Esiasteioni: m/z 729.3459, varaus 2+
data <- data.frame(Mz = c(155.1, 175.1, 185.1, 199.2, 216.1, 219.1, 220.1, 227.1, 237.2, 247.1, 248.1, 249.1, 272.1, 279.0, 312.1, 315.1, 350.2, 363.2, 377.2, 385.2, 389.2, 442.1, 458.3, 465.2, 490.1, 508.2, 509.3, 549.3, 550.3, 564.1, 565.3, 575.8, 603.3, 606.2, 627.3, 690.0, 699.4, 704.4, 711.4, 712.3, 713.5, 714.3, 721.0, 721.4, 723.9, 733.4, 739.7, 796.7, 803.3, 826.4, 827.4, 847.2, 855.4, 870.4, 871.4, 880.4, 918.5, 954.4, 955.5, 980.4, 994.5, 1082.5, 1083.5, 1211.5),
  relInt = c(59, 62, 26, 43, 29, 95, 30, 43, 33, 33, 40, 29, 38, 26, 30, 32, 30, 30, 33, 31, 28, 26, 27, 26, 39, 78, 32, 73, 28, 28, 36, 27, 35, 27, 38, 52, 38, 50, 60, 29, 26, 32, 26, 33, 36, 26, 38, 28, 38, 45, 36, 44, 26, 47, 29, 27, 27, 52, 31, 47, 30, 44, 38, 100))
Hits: {"M(ox)VEQQNYFLNR": "99%"}
Chemical formula: C63H96N18O20S | Explained intensity: 24% | Bonds covered: 6 of 10 | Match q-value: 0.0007 | Organism: Trichodesmium erythraeum | Order taken from the database: M1-V2, N6-Y7, F8-N10
Interpreted peaks: 175.1 -> y1 +R, 549.3 -> y4 +FLN, 826.4 -> y6 +NY, 954.4 -> y7 +Q, 1082.5 -> y8 +Q, 1211.5 -> y9 +E, 606.2 -> y9++, 247.1 -> b2 +M(ox)V, 219.1 -> a2, 550.3 -> y4 13C, 955.5 -> y7 13C

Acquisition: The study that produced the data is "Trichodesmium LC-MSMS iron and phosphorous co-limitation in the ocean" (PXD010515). In terms of species, the sample is from Trichodesmium erythraeum IMS101. Experimental condition: strain: IMS101. The digestion used trypsin. Recorded on Orbitrap Fusion. Fragment m/z values are accurate only to about 0.5.